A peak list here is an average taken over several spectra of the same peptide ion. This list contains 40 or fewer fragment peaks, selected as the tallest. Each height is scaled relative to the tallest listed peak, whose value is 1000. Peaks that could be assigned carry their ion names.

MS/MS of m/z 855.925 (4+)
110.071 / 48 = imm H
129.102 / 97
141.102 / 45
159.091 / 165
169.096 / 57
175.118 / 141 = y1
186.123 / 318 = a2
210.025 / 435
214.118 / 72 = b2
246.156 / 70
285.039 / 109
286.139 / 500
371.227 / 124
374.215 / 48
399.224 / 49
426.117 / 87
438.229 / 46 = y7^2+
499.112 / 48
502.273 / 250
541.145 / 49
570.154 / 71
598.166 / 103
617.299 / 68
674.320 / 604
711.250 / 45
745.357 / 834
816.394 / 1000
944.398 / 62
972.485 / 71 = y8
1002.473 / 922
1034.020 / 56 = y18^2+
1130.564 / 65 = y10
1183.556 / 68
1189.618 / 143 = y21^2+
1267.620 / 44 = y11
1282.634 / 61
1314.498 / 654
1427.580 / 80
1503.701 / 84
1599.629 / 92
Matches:
1) NVGDDLN[+0.9840]EGKPTLPLLHAMHHGTPEQAQMIR	fair, 75%
2) N[+0.9840]VGDDLNEGKPTLPLLHAMHHGTPEQAQMIR	speculative, 10%
Localization is not certain.

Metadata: This sample is of Escherichia coli origin. Note that fragmentation was by HCD.